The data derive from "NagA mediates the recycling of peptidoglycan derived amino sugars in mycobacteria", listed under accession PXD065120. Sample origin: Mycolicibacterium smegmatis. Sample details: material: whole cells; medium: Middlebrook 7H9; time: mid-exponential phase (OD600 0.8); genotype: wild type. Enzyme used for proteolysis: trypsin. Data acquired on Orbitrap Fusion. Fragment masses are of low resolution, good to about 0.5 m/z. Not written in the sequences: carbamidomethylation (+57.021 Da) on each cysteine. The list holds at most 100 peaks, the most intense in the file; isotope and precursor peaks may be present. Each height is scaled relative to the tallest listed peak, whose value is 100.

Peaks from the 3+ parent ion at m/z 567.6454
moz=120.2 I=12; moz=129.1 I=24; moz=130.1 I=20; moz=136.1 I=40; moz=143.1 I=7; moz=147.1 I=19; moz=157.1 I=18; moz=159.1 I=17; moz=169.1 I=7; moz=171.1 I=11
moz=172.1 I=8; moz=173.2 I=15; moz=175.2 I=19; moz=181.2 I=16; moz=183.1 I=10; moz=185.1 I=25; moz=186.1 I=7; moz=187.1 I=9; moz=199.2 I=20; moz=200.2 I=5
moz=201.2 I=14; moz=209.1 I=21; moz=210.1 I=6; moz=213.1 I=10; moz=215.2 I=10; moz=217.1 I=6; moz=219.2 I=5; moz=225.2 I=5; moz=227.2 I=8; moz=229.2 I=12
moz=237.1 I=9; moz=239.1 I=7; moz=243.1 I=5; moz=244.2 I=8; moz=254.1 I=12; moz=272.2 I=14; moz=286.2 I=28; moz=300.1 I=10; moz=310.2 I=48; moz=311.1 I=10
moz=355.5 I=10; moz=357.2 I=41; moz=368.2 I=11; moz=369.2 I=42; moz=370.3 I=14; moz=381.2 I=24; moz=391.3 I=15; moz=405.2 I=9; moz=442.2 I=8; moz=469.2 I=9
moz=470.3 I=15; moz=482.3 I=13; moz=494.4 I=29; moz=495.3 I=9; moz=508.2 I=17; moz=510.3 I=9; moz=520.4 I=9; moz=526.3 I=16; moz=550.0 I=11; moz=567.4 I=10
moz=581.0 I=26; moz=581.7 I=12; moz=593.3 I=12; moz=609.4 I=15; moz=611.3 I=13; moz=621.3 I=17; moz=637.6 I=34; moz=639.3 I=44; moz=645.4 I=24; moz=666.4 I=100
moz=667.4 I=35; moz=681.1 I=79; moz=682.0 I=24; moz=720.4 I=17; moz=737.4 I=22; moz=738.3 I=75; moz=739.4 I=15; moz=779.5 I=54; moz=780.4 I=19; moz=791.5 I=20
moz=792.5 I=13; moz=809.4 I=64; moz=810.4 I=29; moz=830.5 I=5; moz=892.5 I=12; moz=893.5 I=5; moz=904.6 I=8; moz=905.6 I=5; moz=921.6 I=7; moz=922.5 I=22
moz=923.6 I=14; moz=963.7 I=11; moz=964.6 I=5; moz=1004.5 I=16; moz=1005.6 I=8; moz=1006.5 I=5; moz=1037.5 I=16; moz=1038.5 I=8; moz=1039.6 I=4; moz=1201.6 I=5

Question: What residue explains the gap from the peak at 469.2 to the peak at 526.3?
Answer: Measured gap 57.1 versus residue mass 57.0: a match to glycine (G).

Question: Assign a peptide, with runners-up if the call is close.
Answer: ETHTGLVALIGDLAYK [99%]

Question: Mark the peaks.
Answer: 666.4 (y6), 738.3 (b7), 809.4 (b8), 779.5 (y7), 310.2 (y2), 639.3 (b6), 136.1 (immonium Y), 494.4 (y4), 810.4 (b8 13C), 129.1 (y1-H2O), 381.2 (y3), 922.5 (b9), 791.5 (b8-H2O), 780.4 (y7 13C), 147.1 (y1), 508.2 (b5-H2O), 720.4 (b7-H2O), 621.3 (b6-H2O), 526.3 (b5), 739.4 (b7 13C), 609.4 (y5), 923.6 (b9 13C), 792.5 (b8-H2O 13C), 611.3 (a6), 482.3 (y9^2), 892.5 (y8), 963.7 (y9), 368.2 (b3), 213.1 (b2-H2O), 405.2 (b8^2), 495.3 (y4 13C), 469.2 (b4), 964.6 (y9 13C), 893.5 (y8 13C)

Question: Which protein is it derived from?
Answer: Adenylate kinase (MSMEG_3942, A0QZ93), residues 27 to 42.